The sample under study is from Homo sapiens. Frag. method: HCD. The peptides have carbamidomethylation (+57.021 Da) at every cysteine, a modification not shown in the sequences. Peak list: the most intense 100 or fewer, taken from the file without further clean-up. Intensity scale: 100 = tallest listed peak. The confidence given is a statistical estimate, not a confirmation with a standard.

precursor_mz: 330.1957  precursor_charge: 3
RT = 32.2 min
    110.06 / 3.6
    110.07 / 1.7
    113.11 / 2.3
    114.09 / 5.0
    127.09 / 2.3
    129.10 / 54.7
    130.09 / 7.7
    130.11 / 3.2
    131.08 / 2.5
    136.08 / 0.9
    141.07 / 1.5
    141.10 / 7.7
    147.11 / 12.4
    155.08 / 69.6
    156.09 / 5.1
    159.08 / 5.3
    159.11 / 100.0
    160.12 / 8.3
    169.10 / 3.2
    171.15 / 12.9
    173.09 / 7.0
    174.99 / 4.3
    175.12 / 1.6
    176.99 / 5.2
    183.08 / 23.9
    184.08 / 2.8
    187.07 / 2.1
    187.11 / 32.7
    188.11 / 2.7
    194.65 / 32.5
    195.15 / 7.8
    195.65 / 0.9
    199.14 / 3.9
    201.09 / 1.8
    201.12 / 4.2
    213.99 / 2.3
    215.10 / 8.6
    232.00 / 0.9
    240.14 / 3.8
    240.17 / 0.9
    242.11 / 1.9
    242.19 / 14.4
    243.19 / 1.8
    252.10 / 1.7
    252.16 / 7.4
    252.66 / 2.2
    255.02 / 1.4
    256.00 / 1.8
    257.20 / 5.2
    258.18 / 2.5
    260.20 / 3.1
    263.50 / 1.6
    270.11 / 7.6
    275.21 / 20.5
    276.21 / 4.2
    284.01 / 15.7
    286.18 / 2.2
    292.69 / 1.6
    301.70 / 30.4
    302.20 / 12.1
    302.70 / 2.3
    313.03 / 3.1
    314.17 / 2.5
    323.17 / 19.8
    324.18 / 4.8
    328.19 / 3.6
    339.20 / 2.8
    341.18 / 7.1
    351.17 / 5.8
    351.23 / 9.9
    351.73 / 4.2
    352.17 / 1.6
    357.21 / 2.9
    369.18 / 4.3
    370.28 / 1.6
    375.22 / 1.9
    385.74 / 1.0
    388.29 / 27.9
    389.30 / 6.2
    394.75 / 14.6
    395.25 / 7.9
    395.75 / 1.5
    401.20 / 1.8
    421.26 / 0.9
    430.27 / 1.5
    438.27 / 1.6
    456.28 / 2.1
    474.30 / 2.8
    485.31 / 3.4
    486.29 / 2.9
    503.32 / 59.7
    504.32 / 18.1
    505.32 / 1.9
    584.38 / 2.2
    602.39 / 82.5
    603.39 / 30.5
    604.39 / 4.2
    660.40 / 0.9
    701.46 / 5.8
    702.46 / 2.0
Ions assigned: 129.10 -> y1-H2O, 130.09 -> y1-NH3, 130.11 -> y1-H2O isotope, 131.08 -> internal AS-CO, 141.07 -> internal AS-H2O, 147.11 -> y1, 159.08 -> internal AS, 159.11 -> internal SV-CO, 160.12 -> internal SV-CO isotope, 169.10 -> internal SV-H2O, 171.15 -> internal VV-CO, 173.09 -> a2, 183.08 -> b2-H2O, 184.08 -> b2-H2O isotope, 187.11 -> internal SV, 188.11 -> internal SV isotope, 194.65 -> y3^2+, 195.15 -> y3^2+ isotope, 195.65 -> y3^2+ 2nd isotope, 199.14 -> internal VV, 201.09 -> b2, 215.10 -> internal VD, 242.19 -> internal LK, 243.19 -> internal LK isotope, 252.16 -> y4^2+, 252.66 -> y4^2+ isotope, 257.20 -> y2-H2O, 258.18 -> y2-NH3, 263.50 -> y7^3+, 270.11 -> b3-H2O, 275.21 -> y2, 276.21 -> y2 isotope, 286.18 -> internal SVV, 292.69 -> y5-H2O^2+, 301.70 -> y5^2+, 302.20 -> y5^2+ isotope, 302.70 -> y5^2+ 2nd isotope, 314.17 -> internal VVD, 328.19 -> internal VDL, 351.23 -> y6^2+, 351.73 -> y6^2+ isotope, 357.21 -> internal DLK, 369.18 -> b4-H2O, 370.28 -> y3-H2O, 385.74 -> y7-H2O^2+, 388.29 -> y3, 389.30 -> y3 isotope, 394.75 -> y7^2+, 395.25 -> y7^2+ isotope, 395.75 -> y7^2+ 2nd isotope, 401.20 -> internal SVVD, 421.26 -> y8-H2O^2+, 430.27 -> y8^2+, 456.28 -> internal VDLK, 485.31 -> y4-H2O, 486.29 -> y4-NH3, 503.32 -> y4, 504.32 -> y4 isotope, 505.32 -> y4 2nd isotope, 584.38 -> y5-H2O, 602.39 -> y5, 603.39 -> y5 isotope, 604.39 -> y5 2nd isotope, 701.46 -> y6, 702.46 -> y6 isotope
Peptide call: EASVVDLKK (very high)
PTMs: none; Chemical formula: C43H77N11O15; Calculated mass: 987.5601 Da; Mass error: +5.3 ppm; Share of listed intensity explained: 79%; Bonds covered: 8 of 8; Measured neutral mass: 987.565 Da